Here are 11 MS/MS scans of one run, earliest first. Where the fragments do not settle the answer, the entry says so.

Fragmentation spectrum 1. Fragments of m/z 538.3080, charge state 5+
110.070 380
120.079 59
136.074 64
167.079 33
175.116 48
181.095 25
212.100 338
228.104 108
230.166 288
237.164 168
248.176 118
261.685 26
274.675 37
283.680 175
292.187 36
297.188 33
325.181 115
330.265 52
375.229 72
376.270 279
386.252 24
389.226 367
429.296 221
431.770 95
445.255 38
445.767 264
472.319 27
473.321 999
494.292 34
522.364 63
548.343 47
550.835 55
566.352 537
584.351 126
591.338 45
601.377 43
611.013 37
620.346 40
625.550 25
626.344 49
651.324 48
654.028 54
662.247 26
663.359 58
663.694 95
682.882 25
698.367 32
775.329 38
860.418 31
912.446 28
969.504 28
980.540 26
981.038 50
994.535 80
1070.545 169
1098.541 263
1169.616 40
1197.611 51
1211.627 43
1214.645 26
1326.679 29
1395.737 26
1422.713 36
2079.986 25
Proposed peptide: K[+229.1629]AHPNLPILIREC[+57.0215]SEVQPK[+229.1629] - toss-up, 60% / [+229.1629]-KAHPNLPILIREC[+57.0215]SEVQPK[+229.1629] - long shot, 35%
Fragment assignments for the leading candidate:
m/z 376.270: y1 +K[+229.1629]
m/z 473.321: y2 +P
m/z 237.164: y2 2+
m/z 601.377: y3 +Q
m/z 429.296: b2 +K[+229.1629]A
m/z 566.352: b3 +H
m/z 283.680: b3 2+
m/z 389.226: b5 2+ +PN
m/z 445.767: b6 2+ +L
m/z 494.292: b7 2+ +P
m/z 550.835: b8 2+ +I
m/z 591.338: b13 3+
m/z 620.346: b14 3+ +S
m/z 994.535: b15 2+ +E
m/z 663.359: b15 3+
m/z 584.351: y3-NH3
m/z 548.343: b3-H2O
m/z 274.675: b3-H2O 2+
m/z 330.265: a1
m/z 212.100: int. PN
m/z 325.181: int. PNL
m/z 110.070: imm(H)
m/z 230.166: whole tag
m/z 663.694: b15 3+ 13C

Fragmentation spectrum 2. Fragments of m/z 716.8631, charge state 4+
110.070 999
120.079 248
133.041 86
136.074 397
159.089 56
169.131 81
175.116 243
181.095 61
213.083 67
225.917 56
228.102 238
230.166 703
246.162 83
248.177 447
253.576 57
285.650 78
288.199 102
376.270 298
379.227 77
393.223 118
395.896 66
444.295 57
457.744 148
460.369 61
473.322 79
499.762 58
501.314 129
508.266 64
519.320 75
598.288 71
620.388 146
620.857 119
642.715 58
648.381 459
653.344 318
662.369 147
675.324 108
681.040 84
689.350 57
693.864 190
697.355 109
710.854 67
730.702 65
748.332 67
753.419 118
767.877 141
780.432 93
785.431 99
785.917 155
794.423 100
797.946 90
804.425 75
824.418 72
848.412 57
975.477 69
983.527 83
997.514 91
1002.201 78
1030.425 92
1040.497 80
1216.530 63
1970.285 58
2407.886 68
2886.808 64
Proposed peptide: [+229.1629]-LTGFHETSNINDFSAGVANRGASIR selected as M+1 - very likely, 90%
Fragment assignments:
m/z 175.116: y1 +R
m/z 288.199: y2 +I
m/z 653.344: y13 2+
m/z 710.854: y14 2+ +D
m/z 767.877: y15 2+ +N
m/z 824.418: y16 2+ +I
m/z 975.477: y19 2+ +TSN
m/z 444.295: b2 +[+229.1629]-LT
m/z 501.314: b3 +G
m/z 648.381: b4 +F
m/z 785.431: b5 +H
m/z 393.223: b5 2+
m/z 457.744: b6 2+ +E
m/z 508.266: b7 2+ +T
m/z 983.527: y10-NH3
m/z 997.514: b7-H2O
m/z 473.322: a3
m/z 620.388: a4
m/z 110.070: imm(H)
m/z 120.079: imm(F)
m/z 230.166: whole tag

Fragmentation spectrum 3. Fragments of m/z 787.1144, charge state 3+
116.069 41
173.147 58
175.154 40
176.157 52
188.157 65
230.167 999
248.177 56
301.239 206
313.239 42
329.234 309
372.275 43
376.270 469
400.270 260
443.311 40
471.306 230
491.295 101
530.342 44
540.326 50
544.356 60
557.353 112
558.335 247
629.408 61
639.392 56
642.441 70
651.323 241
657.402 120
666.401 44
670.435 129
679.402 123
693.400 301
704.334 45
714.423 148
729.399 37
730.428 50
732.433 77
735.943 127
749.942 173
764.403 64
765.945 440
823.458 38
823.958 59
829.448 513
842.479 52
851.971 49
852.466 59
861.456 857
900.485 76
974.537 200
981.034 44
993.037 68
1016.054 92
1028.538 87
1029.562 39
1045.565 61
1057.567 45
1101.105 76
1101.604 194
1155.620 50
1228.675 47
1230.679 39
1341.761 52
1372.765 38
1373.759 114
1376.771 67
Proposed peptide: [+229.1629]-VAASVGN[+0.9840]AQK[+229.1629]LPIC[+57.0215]DK[+229.1629] - near certain, 99%
Fragment assignments:
m/z 376.270: y1 +K[+229.1629]
m/z 491.295: y2 +D
m/z 651.323: y3 +C[+57.0215]
m/z 764.403: y4 +I
m/z 861.456: y5 +P
m/z 974.537: y6 +L
m/z 666.401: y7 2+ +K[+229.1629]
m/z 730.428: y8 2+ +Q
m/z 765.945: y9 2+ +A
m/z 823.458: y10 2+ +N[+0.9840]
m/z 851.971: y11 2+ +G
m/z 1016.054: y15 2+
m/z 329.234: b1 +[+229.1629]-V
m/z 400.270: b2 +A
m/z 471.306: b3 +A
m/z 558.335: b4 +S
m/z 657.402: b5 +V
m/z 714.423: b6 +G
m/z 829.448: b7 +N[+0.9840]
m/z 900.485: b8 +A
m/z 1028.538: b9 +Q
m/z 693.400: b10 2+ +K[+229.1629]
m/z 749.942: b11 2+ +L
m/z 540.326: b4-H2O
m/z 639.392: b5-H2O
m/z 301.239: a1
m/z 372.275: a2
m/z 443.311: a3
m/z 530.342: a4
m/z 629.408: a5
m/z 557.353: int. AQK[+229.1629]
m/z 670.435: int. AQK[+229.1629]L
m/z 230.167: whole tag
m/z 823.958: y10 2+ 13C
m/z 852.466: y11 2+ 13C

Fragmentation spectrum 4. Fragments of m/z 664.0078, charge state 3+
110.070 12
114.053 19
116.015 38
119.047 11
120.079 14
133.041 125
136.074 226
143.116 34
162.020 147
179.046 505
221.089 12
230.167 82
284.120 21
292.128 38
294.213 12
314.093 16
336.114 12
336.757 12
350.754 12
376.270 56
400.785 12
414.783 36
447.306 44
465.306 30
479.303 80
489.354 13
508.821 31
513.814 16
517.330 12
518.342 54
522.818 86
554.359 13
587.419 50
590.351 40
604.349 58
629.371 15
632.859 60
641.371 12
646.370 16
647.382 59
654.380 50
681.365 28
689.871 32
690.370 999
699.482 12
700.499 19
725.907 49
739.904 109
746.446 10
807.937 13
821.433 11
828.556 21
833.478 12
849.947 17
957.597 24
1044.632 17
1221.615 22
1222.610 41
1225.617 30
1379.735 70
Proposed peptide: [+229.1629]-K[+229.1629]IQESYGDVYGIC[+57.0215] - near certain, 99%
Fragment assignments:
m/z 179.046: y1 +C[+57.0215]
m/z 292.128: y2 +I
m/z 587.419: b1 +[+229.1629]-K[+229.1629]
m/z 294.213: b1 2+
m/z 700.499: b2 +I
m/z 350.754: b2 2+
m/z 828.556: b3 +Q
m/z 414.783: b3 2+
m/z 957.597: b4 +E
m/z 479.303: b4 2+
m/z 1044.632: b5 +S
m/z 522.818: b5 2+
m/z 604.349: b6 2+ +Y
m/z 632.859: b7 2+ +G
m/z 1379.735: b8 +D
m/z 690.370: b8 2+
m/z 739.904: b9 2+ +V
m/z 821.433: b10 2+ +Y
m/z 849.947: b11 2+ +G
m/z 513.814: b5-H2O 2+
m/z 681.365: b8-H2O 2+
m/z 221.089: int. YG
m/z 336.114: int. YGD
m/z 133.041: imm(C(cam))
m/z 136.074: imm(Y)
m/z 230.167: whole tag

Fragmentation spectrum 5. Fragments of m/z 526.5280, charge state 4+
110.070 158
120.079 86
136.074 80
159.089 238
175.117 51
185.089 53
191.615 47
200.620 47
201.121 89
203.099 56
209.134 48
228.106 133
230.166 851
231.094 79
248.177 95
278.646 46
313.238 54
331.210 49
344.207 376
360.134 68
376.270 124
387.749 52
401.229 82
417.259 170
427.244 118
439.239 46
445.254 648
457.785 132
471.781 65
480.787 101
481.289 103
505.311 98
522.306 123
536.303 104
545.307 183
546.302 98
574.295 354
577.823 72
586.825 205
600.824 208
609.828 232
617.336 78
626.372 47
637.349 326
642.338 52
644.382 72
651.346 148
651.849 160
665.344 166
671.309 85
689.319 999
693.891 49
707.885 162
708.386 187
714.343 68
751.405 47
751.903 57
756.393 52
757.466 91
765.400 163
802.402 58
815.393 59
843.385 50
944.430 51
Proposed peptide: [+229.1629]-NTEDLT[-18.0106]EEWLREK[+229.1629] - toss-up, 60% / [+229.1629]-NTEDLTE[-18.0106]EWLREK[+229.1629] - long shot, 15% / [+229.1629]-NTEDLTEE[-18.0106]WLREK[+229.1629] - long shot, 10%
Fragment assignments for the leading candidate:
m/z 376.270: y1 +K[+229.1629]
m/z 505.311: y2 +E
m/z 331.210: y3 2+ +R
m/z 387.749: y4 2+ +L
m/z 480.787: y5 2+ +W
m/z 545.307: y6 2+ +E
m/z 609.828: y7 2+ +E
m/z 651.346: y8 2+ +T[-18.0106]
m/z 707.885: y9 2+ +L
m/z 765.400: y10 2+ +D
m/z 344.207: b1 +[+229.1629]-N
m/z 445.254: b2 +T
m/z 574.295: b3 +E
m/z 689.319: b4 +D
m/z 802.402: b5 +L
m/z 644.382: y3-NH3
m/z 757.466: y4-NH3
m/z 471.781: y5-H2O 2+
m/z 536.303: y6-H2O 2+
m/z 600.824: y7-H2O 2+
m/z 642.338: y8-H2O 2+
m/z 756.393: y10-H2O 2+
m/z 427.244: b2-H2O
m/z 671.309: b4-H2O
m/z 417.259: a2
m/z 546.302: a3
m/z 203.099: int. TE-CO
m/z 231.094: int. TE
m/z 159.089: imm(W)
m/z 230.166: whole tag
m/z 481.289: y5 2+ 13C
m/z 651.849: y8 2+ 13C
m/z 708.386: y9 2+ 13C

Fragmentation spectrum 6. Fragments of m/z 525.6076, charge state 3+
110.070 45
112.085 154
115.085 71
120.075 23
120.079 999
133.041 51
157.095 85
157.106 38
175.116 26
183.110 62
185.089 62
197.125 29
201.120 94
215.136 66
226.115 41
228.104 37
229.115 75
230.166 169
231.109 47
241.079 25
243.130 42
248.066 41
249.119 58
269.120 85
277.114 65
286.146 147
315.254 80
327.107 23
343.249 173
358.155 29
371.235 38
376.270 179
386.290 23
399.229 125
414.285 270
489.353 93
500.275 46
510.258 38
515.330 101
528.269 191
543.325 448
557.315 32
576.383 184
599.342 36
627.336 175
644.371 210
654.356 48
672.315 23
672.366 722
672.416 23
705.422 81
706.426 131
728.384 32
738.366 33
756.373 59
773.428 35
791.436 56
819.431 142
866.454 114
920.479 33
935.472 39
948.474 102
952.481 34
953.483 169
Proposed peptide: [+229.1629]-IAEEFEVELE[-18.0106]R - very likely, 90%
Fragment assignments:
m/z 175.116: y1 +R
m/z 286.146: y2 +E[-18.0106]
m/z 399.229: y3 +L
m/z 528.269: y4 +E
m/z 627.336: y5 +V
m/z 756.373: y6 +E
m/z 343.249: b1 +[+229.1629]-I
m/z 414.285: b2 +A
m/z 543.325: b3 +E
m/z 672.366: b4 +E
m/z 819.431: b5 +F
m/z 948.474: b6 +E
m/z 157.106: y1-H2O
m/z 269.120: y2-NH3
m/z 510.258: y4-H2O
m/z 738.366: y6-H2O
m/z 654.356: b4-H2O
m/z 315.254: a1
m/z 386.290: a2
m/z 515.330: a3
m/z 644.371: a4
m/z 791.436: a5
m/z 920.479: a6
m/z 201.120: int. EV-CO
m/z 215.136: int. EL-CO
m/z 229.115: int. EV
m/z 243.130: int. EL
m/z 249.119: int. EF-CO
m/z 277.114: int. EF
m/z 358.155: int. EVE
m/z 112.085: imm(R-NH3)
m/z 120.079: imm(F)
m/z 230.166: whole tag

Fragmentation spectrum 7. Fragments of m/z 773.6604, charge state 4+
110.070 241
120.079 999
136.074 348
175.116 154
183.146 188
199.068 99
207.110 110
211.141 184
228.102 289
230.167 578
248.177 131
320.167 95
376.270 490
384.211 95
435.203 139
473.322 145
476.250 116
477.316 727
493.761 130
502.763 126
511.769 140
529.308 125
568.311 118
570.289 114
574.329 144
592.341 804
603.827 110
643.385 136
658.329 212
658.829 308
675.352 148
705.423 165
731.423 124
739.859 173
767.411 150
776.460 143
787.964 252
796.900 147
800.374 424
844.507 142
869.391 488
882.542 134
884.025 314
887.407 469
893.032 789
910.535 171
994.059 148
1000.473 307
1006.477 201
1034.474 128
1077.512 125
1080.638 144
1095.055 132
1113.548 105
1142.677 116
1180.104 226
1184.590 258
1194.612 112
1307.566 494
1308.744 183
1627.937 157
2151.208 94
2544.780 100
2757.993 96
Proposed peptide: NVREATESFASDPILYRPVAVALDTK[+229.1629] - near certain, 99%
Fragment assignments:
m/z 376.270: y1 +K[+229.1629]
m/z 477.316: y2 +T
m/z 592.341: y3 +D
m/z 705.423: y4 +L
m/z 776.460: y5 +A
m/z 1142.677: y9
m/z 731.423: y11 2+ +YR
m/z 787.964: y12 2+ +L
m/z 844.507: y13 2+ +I
m/z 893.032: y14 2+ +P
m/z 994.059: y16 2+ +SD
m/z 570.289: b5
m/z 800.374: b7 +TE
m/z 887.407: b8 +S
m/z 1034.474: b9 +F
m/z 1307.566: b12 +ASD
m/z 574.329: y3-H2O
m/z 884.025: y14-H2O 2+
m/z 869.391: b8-H2O
m/z 435.203: b8-H2O 2+
m/z 1006.477: a9
m/z 183.146: int. PI-CO
m/z 211.141: int. PI
m/z 320.167: int. YR
m/z 643.385: int. PILYR
m/z 120.079: imm(F)
m/z 136.074: imm(Y)
m/z 230.167: whole tag

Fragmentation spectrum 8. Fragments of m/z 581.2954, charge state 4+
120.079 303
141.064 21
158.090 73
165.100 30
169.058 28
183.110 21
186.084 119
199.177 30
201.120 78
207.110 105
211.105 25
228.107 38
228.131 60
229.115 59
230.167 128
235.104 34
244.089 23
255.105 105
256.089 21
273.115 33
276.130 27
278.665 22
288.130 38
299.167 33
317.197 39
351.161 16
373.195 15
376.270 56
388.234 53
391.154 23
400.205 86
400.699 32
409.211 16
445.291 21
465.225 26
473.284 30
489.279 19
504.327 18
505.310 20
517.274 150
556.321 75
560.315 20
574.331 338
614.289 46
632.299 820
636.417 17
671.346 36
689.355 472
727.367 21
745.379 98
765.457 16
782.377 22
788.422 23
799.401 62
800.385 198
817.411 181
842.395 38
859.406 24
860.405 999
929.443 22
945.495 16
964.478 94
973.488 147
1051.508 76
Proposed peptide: [+229.1629]-SAEDLDLLNASFQDES[-18.0106]K[+229.1629] - very likely, 85% / [+229.1629]-SAEDLDLLNASFQDE[-18.0106]SK[+229.1629] - long shot, 5%
Fragment assignments for the leading candidate:
m/z 376.270: y1 +K[+229.1629]
m/z 445.291: y2 +S[-18.0106]
m/z 574.331: y3 +E
m/z 689.355: y4 +D
m/z 817.411: y5 +Q
m/z 409.211: y5 2+
m/z 964.478: y6 +F
m/z 1051.508: y7 +S
m/z 317.197: b1 +[+229.1629]-S
m/z 388.234: b2 +A
m/z 517.274: b3 +E
m/z 632.299: b4 +D
m/z 745.379: b5 +L
m/z 860.405: b6 +D
m/z 973.488: b7 +L
m/z 556.321: y3-H2O
m/z 278.665: y3-H2O 2+
m/z 671.346: y4-H2O
m/z 799.401: y5-H2O
m/z 800.385: y5-NH3
m/z 400.205: y5-H2O 2+
m/z 400.699: y5-NH3 2+
m/z 614.289: b4-H2O
m/z 727.367: b5-H2O
m/z 842.395: b6-H2O
m/z 489.279: a3
m/z 945.495: a7
m/z 158.090: int. NA-CO
m/z 186.084: int. NA
m/z 201.120: int. DL-CO
m/z 207.110: int. SF-CO
m/z 228.131: int. LN
m/z 229.115: int. DL
m/z 235.104: int. SF
m/z 244.089: int. QD
m/z 255.105: int. NAS-H2O
m/z 273.115: int. NAS
m/z 276.130: int. FQ
m/z 299.167: int. LNA
m/z 391.154: int. FQD
m/z 120.079: imm(F)
m/z 230.167: whole tag

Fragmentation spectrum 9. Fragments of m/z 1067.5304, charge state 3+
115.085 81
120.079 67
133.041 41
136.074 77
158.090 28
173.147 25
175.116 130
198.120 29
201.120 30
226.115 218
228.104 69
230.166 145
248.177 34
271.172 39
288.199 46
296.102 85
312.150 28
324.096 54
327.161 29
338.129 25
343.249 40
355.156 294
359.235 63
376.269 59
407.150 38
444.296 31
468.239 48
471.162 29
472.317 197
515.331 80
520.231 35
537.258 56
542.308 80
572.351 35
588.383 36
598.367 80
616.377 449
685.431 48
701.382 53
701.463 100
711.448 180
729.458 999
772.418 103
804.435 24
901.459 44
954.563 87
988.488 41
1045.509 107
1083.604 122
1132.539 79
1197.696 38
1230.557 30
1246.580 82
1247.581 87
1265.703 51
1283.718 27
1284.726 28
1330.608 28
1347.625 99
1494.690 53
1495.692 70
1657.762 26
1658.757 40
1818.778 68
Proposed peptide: [+229.1629]-LTATLPQELSVC[+57.0215]YFTNSGSEANDLALR selected as M+1 - near certain, 99%
Fragment assignments:
m/z 175.116: y1 +R
m/z 288.199: y2 +L
m/z 359.235: y3 +A
m/z 472.317: y4 +L
m/z 701.382: y6 +ND
m/z 772.418: y7 +A
m/z 901.459: y8 +E
m/z 988.488: y9 +S
m/z 1045.509: y10 +G
m/z 1132.539: y11 +S
m/z 1246.580: y12 +N
m/z 1347.625: y13 +T
m/z 1494.690: y14 +F
m/z 1657.762: y15 +Y
m/z 343.249: b1 +[+229.1629]-L
m/z 444.296: b2 +T
m/z 515.331: b3 +A
m/z 616.377: b4 +T
m/z 729.458: b5 +L
m/z 954.563: b7 +PQ
m/z 1083.604: b8 +E
m/z 1283.718: b10 +LS
m/z 158.090: y1-NH3
m/z 271.172: y2-NH3
m/z 1330.608: y13-NH3
m/z 598.367: b4-H2O
m/z 711.448: b5-H2O
m/z 1265.703: b10-H2O
m/z 588.383: a4
m/z 701.463: a5
m/z 198.120: int. PQ-CO
m/z 201.120: int. LS
m/z 226.115: int. PQ
m/z 296.102: int. C[+57.0215]Y-CO
m/z 324.096: int. C[+57.0215]Y
m/z 355.156: int. PQE
m/z 468.239: int. LPQE
m/z 471.162: int. C[+57.0215]YF
m/z 120.079: imm(F)
m/z 133.041: imm(C(cam))
m/z 136.074: imm(Y)
m/z 230.166: whole tag
m/z 1247.581: y12 13C
m/z 1284.726: b10 13C
m/z 1495.692: y14 13C
m/z 1658.757: y15 13C

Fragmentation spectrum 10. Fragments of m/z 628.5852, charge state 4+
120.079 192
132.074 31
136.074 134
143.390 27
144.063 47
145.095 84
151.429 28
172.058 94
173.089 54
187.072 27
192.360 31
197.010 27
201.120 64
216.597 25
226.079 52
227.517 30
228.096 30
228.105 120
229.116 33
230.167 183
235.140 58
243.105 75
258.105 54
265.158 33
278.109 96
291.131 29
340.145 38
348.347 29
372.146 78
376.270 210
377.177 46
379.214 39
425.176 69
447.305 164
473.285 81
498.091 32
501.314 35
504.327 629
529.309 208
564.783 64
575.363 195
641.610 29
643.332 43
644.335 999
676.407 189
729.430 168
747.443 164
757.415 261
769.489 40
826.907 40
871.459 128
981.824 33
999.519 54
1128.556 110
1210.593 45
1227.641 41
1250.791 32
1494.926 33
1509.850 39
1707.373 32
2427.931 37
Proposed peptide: [+229.1629]-AK[+100.0160]DINQEVYNFLATAGAK[+229.1629] - very likely, 90%
Fragment assignments:
m/z 376.270: y1 +K[+229.1629]
m/z 447.305: y2 +A
m/z 504.327: y3 +G
m/z 575.363: y4 +A
m/z 676.407: y5 +T
m/z 747.443: y6 +A
m/z 529.309: b2 +[+229.1629]-AK[+100.0160]
m/z 265.158: b2 2+
m/z 644.335: b3 +D
m/z 757.415: b4 +I
m/z 379.214: b4 2+
m/z 871.459: b5 +N
m/z 999.519: b6 +Q
m/z 1128.556: b7 +E
m/z 564.783: b7 2+
m/z 729.430: y6-H2O
m/z 1210.593: b8-NH3
m/z 501.314: a2
m/z 145.095: int. AT-CO
m/z 173.089: int. AT
m/z 201.120: int. DI-CO
m/z 229.116: int. DI
m/z 243.105: int. NQ
m/z 258.105: int. QE
m/z 278.109: int. YN
m/z 372.146: int. NQE
m/z 377.177: int. VYN
m/z 425.176: int. YNF
m/z 120.079: imm(F)
m/z 136.074: imm(Y)
m/z 230.167: whole tag

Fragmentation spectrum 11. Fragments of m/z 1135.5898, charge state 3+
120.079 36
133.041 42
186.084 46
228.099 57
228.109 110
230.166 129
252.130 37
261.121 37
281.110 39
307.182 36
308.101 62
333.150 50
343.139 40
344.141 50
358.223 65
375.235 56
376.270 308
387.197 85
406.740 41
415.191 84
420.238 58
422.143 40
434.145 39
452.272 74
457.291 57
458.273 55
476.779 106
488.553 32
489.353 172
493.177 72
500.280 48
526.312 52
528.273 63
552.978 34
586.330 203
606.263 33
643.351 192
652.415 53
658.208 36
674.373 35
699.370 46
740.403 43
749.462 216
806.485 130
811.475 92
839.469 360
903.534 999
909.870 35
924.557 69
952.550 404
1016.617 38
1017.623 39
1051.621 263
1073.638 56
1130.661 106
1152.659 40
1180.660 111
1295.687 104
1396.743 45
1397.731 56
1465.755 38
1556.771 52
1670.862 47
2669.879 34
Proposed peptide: [+229.1629]-QVQ[+0.9840]GPVLVEDTC[+57.0215]LC[+57.0215]FNALGGLPGPYIK[+229.1629] - very likely, 95%
Fragment assignments:
m/z 376.270: y1 +K[+229.1629]
m/z 489.353: y2 +I
m/z 652.415: y3 +Y
m/z 749.462: y4 +P
m/z 375.235: y4 2+
m/z 806.485: y5 +G
m/z 903.534: y6 +P
m/z 452.272: y6 2+
m/z 1016.617: y7 +L
m/z 1073.638: y8 +G
m/z 1130.661: y9 +G
m/z 358.223: b1 +[+229.1629]-Q
m/z 457.291: b2 +V
m/z 586.330: b3 +Q[+0.9840]
m/z 643.351: b4 +G
m/z 740.403: b5 +P
m/z 839.469: b6 +V
m/z 952.550: b7 +L
m/z 1051.621: b8 +V
m/z 1180.660: b9 +E
m/z 1295.687: b10 +D
m/z 1396.743: b11 +T
m/z 1556.771: b12 +C[+57.0215]
m/z 811.475: a6
m/z 924.557: a7
m/z 1152.659: a9
m/z 186.084: int. NA
m/z 252.130: int. PGP
m/z 261.121: int. PY
m/z 308.101: int. C[+57.0215]F
m/z 333.150: int. FNA
m/z 344.141: int. VED
m/z 415.191: int. PGPY
m/z 422.143: int. C[+57.0215]FN
m/z 434.145: int. C[+57.0215]LC[+57.0215]
m/z 493.177: int. C[+57.0215]FNA
m/z 528.273: int. PGPYI
m/z 120.079: imm(F)
m/z 133.041: imm(C(cam))
m/z 230.166: whole tag
m/z 1017.623: y7 13C

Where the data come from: The sample material stems from Mus musculus. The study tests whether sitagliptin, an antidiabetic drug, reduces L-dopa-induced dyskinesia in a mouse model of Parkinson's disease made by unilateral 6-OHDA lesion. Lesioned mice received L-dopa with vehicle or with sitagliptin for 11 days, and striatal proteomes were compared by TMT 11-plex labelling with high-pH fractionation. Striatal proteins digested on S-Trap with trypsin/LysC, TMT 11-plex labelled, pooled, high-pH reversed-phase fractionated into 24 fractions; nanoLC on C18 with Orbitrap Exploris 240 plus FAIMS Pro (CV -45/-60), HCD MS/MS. Sample details: run type: fraction series; material: striatum; mixed conditions: vehicle + L-dopa and sitagliptin + L-dopa; fraction: fraction 09. Protein digestion was performed with trypsin. Spectra were recorded on Orbitrap Exploris 240 using HCD fragmentation.